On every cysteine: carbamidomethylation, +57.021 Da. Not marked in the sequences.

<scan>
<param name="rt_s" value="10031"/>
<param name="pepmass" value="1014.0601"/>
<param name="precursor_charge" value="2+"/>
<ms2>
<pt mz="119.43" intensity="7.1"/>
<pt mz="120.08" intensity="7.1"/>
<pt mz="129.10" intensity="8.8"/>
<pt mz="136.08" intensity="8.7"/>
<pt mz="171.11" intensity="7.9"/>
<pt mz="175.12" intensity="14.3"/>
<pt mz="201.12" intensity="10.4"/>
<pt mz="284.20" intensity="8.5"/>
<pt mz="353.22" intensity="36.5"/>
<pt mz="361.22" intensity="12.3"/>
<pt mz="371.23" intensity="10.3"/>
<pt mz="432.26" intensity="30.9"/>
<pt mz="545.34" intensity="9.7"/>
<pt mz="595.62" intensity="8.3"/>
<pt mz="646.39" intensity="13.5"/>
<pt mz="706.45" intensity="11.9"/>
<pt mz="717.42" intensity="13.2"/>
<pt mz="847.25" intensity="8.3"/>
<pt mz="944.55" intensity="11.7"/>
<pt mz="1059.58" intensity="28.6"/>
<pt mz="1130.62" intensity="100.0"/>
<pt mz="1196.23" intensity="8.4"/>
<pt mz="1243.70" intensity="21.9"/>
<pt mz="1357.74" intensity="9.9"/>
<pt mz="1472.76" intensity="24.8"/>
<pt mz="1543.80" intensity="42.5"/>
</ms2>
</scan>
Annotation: y1 +R (175.12) | y3 +SV (361.22) | y4 +A (432.26) | y5 +I (545.34) | y6 +T (646.39) | y7 +A (717.42) | y9 +NI (944.55) | y10 +D (1059.58) | y11 +A (1130.62) | y12 +I (1243.70) | y13 +N (1357.74) | y14 +D (1472.76) | y15 +A (1543.80) | b4 (371.23) | b4-H2O (353.22) | a2 (129.10)
First choice: GVITLADNIADNIATIASVR (99%)
Mass error: -0.1 ppm; Bonds covered: 14 of 19; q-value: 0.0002; Measured neutral mass: 2026.106 Da; Order not shown by the fragments: G1-T4, N12-I13, S18-V19

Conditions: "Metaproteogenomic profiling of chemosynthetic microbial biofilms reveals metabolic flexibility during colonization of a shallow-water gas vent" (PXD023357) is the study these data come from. Sample conditions: organism: microbial mat metagenome (Epsilon- and Gammaproteobacteria); material: filamentous microbial biofilm; setting: shallow-water marine gas vent, about 3 m depth; extract: total protein, Laemmli buffer and urea, in-gel trypsin digest; method: label-free nanoLC-MS/MS, C18, Q Exactive HF, data-dependent acquisition. Enzymatic digestion was performed using trypsin.